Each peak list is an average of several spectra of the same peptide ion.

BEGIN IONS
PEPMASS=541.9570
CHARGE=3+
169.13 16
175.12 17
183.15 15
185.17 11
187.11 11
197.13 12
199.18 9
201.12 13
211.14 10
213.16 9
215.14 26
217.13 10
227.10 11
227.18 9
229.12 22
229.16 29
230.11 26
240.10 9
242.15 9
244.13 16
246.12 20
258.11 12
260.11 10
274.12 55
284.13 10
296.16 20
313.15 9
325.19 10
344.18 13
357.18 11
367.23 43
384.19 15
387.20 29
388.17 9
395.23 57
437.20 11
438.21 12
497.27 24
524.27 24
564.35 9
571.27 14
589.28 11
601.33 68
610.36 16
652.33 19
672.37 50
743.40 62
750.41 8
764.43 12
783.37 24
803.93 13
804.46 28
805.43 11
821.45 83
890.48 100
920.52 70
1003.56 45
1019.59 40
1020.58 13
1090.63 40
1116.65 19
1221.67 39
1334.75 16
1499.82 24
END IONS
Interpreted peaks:
m/z 175.12: y1
m/z 240.10: internal GAE-H2O
m/z 246.12: a2
m/z 258.11: internal GAE
m/z 274.12: b2
m/z 357.18: internal VGAE
m/z 387.20: b3
m/z 564.35: y4
m/z 764.43: y6
m/z 821.45: y7
m/z 920.52: y8
m/z 1019.59: y9
m/z 1020.58: y9 13C
m/z 1090.63: y10
Best hit: SWLM(+15.99)AVVGAEYILR - 0.99
Modified residues: oxidation on M4 | Elemental formula: C75H118N18O20S | Matched intensity: 28% | Source protein: Ubiquinone biosynthesis O-methyltransferase (ubiG, P17993) | Position in protein: 166-179

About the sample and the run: Sample from Escherichia coli. The technique used to fragment the peptides was HCD.